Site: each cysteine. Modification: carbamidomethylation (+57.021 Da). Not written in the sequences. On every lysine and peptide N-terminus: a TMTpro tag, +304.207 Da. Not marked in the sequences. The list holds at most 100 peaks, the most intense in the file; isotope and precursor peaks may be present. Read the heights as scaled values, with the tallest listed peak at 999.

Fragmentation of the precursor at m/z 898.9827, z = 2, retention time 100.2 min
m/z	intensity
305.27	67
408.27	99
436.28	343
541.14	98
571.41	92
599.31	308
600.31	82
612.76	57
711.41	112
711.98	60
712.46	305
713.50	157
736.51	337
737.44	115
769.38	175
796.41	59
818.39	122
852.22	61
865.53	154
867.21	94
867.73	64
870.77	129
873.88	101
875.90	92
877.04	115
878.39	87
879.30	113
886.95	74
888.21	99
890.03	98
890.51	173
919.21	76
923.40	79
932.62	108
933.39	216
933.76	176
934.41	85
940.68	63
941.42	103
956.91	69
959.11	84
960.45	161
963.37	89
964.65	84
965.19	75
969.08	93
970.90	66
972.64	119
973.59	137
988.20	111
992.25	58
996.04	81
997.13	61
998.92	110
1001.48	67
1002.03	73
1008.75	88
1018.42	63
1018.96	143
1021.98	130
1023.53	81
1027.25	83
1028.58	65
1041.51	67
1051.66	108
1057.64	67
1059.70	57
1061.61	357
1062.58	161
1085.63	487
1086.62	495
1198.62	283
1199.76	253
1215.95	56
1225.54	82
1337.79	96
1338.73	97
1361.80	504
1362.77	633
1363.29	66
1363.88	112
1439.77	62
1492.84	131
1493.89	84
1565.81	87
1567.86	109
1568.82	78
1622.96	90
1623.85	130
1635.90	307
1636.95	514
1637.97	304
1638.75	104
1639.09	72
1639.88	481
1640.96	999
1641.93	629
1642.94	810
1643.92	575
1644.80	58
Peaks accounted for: a1+ at 408.27; b1+ at 436.28; a2+ at 571.41; b2+ at 599.31; b2+ isotope at 600.31; b3+ at 712.46; b3+ isotope at 713.50; y6+ at 736.51; y6+ isotope at 737.44; b4+ at 769.38; y7+ at 865.53; parent-H2O++ at 890.03; b5+ at 932.62; y8+ at 1028.58; b6+ at 1061.61; b6+ isotope at 1062.58; y9+ at 1085.63; y10+ at 1198.62; y10+ isotope at 1199.76; b8+ at 1337.79; b8+ isotope at 1338.73; y11+ at 1361.80; b11+ at 1622.96
Peptide call: MYLGYEYITAIR
How sure: 99%
PTMs: only the fixed ones
Formula: C78[13C]7H130N16[15N]2O22S
Calculated monoisotopic mass: 1795.9503 Da
Explained intensity: 28%
Backbone bonds with an ion: 8 of 11
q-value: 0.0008

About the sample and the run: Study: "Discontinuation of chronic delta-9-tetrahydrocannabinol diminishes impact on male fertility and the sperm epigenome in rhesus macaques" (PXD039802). The biological source of the sample is Macaca mulatta. The sample: run type: fraction series; material: seminal fluid; mixed conditions: pre-THC, moderate THC, heavy THC and post-discontinuation samples plus pooled reference. Protease used: trypsin. The instrument in this experiment was Orbitrap Fusion. Expect fragment mass errors of up to 0.5 m/z.